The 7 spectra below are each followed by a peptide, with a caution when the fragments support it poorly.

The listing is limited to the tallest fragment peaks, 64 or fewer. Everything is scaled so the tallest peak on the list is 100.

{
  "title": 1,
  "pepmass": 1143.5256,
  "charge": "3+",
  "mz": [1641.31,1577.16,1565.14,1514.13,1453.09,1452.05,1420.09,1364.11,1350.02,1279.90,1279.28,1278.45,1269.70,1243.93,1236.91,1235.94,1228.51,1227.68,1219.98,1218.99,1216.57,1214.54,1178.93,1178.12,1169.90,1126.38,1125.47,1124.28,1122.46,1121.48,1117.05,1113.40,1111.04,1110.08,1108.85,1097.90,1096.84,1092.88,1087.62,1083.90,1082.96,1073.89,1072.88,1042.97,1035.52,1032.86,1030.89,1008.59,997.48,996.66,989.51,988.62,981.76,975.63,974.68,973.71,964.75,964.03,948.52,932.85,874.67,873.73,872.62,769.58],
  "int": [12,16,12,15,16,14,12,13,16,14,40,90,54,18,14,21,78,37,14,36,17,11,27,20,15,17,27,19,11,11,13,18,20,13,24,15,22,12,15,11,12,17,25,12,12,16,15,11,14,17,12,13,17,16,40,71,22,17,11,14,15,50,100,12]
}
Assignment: DDHPDTWEPAEN[+0.9840]IAGDVLSEYVTPWWQGAK selected as M+1 (low); alternatively DDHPDTWEPAENIAGDVLSEYVTPWWQGAK selected as M+2 (very low)
The 1 Da shift has two readings: isotope or deamidation.
Fragment matches, taking the likeliest candidate:
m/z 872.62: y7
m/z 973.71: y8
m/z 1072.88: y9
m/z 1235.94: y10
m/z 1452.05: y12
m/z 1565.14: y13
m/z 996.66: b8
m/z 932.85: b17++
m/z 1032.86: b19++
m/z 1178.93: b21++
m/z 1228.51: b22++
m/z 1278.45: b23++
m/z 1169.90: b21-H2O++
m/z 1269.70: b23-H2O++
m/z 873.73: y7 M+1
m/z 974.68: y8 M+1
m/z 997.48: b8 M+1
m/z 1073.89: y9 M+1
m/z 1236.91: y10 M+1

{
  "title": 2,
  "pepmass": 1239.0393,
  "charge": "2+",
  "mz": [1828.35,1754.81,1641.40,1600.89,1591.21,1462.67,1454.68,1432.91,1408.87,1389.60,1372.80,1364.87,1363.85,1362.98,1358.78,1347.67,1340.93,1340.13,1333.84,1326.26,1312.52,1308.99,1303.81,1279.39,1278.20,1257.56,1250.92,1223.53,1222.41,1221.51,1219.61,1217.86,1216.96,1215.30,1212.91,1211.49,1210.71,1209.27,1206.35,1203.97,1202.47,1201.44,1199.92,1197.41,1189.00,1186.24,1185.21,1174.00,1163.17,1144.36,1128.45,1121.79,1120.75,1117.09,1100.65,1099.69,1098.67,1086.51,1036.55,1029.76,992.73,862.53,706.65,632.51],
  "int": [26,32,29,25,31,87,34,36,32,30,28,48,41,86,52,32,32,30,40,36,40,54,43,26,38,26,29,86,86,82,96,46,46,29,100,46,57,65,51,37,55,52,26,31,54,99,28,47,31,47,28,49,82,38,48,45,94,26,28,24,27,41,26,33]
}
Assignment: QEDQEEEQVLEEETEN[+0.9840]GDVVK (low)
Fragment matches:
m/z 632.51: y6
m/z 862.53: y8
m/z 1120.75: y10
m/z 1121.79: y10 M+1

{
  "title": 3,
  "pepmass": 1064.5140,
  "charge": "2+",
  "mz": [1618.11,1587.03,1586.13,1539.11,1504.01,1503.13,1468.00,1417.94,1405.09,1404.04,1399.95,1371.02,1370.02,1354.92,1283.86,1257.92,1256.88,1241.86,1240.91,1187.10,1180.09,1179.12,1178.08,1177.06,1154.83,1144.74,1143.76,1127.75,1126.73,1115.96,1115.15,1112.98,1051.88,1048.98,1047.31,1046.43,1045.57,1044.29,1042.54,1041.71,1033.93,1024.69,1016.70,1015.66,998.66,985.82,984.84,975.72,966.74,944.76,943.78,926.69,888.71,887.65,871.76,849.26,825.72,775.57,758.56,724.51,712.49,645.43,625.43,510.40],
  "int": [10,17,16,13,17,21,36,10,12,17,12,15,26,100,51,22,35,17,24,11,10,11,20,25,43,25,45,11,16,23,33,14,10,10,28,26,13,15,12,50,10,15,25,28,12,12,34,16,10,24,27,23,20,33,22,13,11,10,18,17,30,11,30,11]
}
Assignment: LAEEVSELLQQYVDSM[+15.9949]EK selected as M+1 (high)
Fragment matches:
m/z 510.40: y4
m/z 625.43: y5
m/z 724.51: y6
m/z 887.65: y7
m/z 1015.66: y8
m/z 1143.76: y9
m/z 1256.88: y10
m/z 1370.02: y11
m/z 1586.13: y13
m/z 758.56: b7
m/z 871.76: b8
m/z 984.84: b9
m/z 1112.98: b10
m/z 1240.91: b11
m/z 1404.04: b12
m/z 1503.13: b13
m/z 1618.11: b14
m/z 1126.73: y9-NH3
m/z 966.74: b9-H2O
m/z 998.66: y8-NH3 or y17-H2O++
m/z 888.71: y7 M+1
m/z 985.82: b9 M+1
m/z 1127.75: y9-NH3 M+1
m/z 1144.74: y9 M+1
m/z 1241.86: b11 M+1
m/z 1257.92: y10 M+1
m/z 1371.02: y11 M+1
m/z 1405.09: b12 M+1
m/z 1504.01: b13 M+1
m/z 1587.03: y13 M+1

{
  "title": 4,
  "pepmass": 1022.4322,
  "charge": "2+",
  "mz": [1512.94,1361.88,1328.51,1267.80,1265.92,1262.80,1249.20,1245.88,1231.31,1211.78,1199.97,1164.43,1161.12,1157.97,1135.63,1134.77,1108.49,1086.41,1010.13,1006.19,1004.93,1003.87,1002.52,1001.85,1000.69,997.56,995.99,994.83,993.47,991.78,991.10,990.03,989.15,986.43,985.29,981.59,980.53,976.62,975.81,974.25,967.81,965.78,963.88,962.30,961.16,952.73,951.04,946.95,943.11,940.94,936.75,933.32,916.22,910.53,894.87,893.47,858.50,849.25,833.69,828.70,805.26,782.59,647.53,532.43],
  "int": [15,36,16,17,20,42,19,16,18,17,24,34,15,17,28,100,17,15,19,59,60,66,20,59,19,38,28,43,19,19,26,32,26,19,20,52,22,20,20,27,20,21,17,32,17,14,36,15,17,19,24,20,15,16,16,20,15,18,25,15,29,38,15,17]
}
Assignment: YFEDQVQN[+0.9840]GEWDEVER (fairly high)
Precursor mass error: +0.2 ppm
Fragment matches:
m/z 532.43: y4
m/z 647.53: y5
m/z 833.69: y6
m/z 1134.77: y9
m/z 1262.80: y10
m/z 1361.88: y11
m/z 782.59: b6
m/z 910.53: b7
m/z 1211.78: b10
m/z 1512.94: b12
m/z 893.47: b7-NH3
m/z 1135.63: y9 M+1

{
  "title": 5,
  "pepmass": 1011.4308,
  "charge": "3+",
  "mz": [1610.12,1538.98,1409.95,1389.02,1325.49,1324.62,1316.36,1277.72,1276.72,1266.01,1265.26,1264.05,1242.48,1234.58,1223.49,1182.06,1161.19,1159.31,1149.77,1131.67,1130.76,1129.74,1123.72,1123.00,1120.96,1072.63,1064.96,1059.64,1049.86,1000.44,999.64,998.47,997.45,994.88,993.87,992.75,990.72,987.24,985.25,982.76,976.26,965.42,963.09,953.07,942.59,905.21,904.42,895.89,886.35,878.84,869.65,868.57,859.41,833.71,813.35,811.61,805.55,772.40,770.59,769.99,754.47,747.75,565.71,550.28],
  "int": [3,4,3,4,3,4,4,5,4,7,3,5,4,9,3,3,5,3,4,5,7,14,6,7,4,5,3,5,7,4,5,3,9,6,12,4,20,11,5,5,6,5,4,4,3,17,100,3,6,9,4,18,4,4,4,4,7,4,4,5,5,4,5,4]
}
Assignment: GAGAGAGFSNPFDLFEAFFGGM[+15.9949]GGGM[+31.9898]GGMGGR (very low)
Fragment matches:
m/z 754.47: y8
m/z 868.57: y10
m/z 1129.74: y13
m/z 747.75: y16++
m/z 942.59: y19++
m/z 1324.62: y26++
m/z 769.99: b16++
m/z 805.55: b17++
m/z 878.84: b18++
m/z 997.45: y11-H2O
m/z 772.40: b10-H2O
m/z 1234.58: a14
m/z 869.65: y10 M+1
m/z 998.47: y11-H2O M+1
m/z 1130.76: y13 M+1

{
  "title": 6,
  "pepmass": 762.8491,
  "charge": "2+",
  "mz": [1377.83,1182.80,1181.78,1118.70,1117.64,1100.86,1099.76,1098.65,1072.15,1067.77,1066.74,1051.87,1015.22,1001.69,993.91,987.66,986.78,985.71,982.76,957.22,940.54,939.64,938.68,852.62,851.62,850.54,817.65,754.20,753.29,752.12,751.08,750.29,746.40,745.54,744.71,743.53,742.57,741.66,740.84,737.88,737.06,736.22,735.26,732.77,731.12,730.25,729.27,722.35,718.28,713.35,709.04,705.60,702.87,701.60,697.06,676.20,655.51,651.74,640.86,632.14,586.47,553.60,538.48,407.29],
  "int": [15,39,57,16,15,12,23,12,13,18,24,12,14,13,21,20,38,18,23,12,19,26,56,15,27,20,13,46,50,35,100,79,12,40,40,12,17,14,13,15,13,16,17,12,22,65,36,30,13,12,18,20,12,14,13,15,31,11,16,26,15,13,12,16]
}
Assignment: GGEVDQSDDDVFLK selected as M+1 (high)
Fragment matches:
m/z 407.29: y3
m/z 851.62: y7
m/z 938.68: y8
m/z 1066.74: y9
m/z 1181.78: y10
m/z 705.60: y12++
m/z 586.47: b6
m/z 1117.64: b11
m/z 1377.83: b13
m/z 655.51: b7-H2O
m/z 753.29: p-H2O++
m/z 852.62: y7 M+1
m/z 939.64: y8 M+1
m/z 1067.77: y9 M+1
m/z 1182.80: y10 M+1

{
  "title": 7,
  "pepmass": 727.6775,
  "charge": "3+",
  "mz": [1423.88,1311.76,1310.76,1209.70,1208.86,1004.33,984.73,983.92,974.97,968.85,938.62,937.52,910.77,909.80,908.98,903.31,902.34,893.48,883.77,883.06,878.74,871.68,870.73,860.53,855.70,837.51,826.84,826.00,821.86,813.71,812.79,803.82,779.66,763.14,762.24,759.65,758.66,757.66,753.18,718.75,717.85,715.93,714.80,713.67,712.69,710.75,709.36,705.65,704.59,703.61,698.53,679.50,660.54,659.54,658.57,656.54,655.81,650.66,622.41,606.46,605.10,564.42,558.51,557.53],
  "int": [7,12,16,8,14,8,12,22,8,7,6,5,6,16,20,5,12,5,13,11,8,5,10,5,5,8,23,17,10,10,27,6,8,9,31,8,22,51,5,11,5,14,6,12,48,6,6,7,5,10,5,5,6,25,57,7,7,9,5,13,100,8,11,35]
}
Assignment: DVYGEDSATEDQLVTPWVR selected as M+1 (fairly high); alternatively DVYGEDSATEDQ[+0.9840]LVTPWVR (very low)
The 1 Da shift has two readings: isotope or deamidation.
Fragment matches, taking the likeliest candidate:
m/z 557.53: y4
m/z 658.57: y5
m/z 757.66: y6
m/z 870.73: y7
m/z 902.34: y16++
m/z 983.92: y17++
m/z 564.42: b5
m/z 679.50: b6
m/z 837.51: b8
m/z 938.62: b9
m/z 1310.76: b12
m/z 1423.88: b13
m/z 712.69: b13++
m/z 762.24: b14++
m/z 812.79: b15++
m/z 703.61: b13-H2O++
m/z 753.18: b14-H2O++
m/z 558.51: y4 M+1
m/z 659.54: y5 M+1
m/z 758.66: y6 M+1
m/z 871.68: y7 M+1
m/z 1311.76: b12 M+1

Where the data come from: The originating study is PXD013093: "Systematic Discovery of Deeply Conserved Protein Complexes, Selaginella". Origin (species): Selaginella moellendorffii. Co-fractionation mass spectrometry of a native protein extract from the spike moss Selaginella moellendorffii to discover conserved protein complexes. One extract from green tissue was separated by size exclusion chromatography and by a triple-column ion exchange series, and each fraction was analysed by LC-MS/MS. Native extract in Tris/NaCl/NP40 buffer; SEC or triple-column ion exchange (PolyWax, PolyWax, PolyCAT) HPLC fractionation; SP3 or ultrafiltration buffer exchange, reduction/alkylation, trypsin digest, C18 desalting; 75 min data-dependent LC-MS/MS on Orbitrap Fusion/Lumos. Digested with trypsin. MS instrument: Orbitrap Fusion Lumos. Low-resolution MS/MS; allow 0.5 m/z on fragment masses.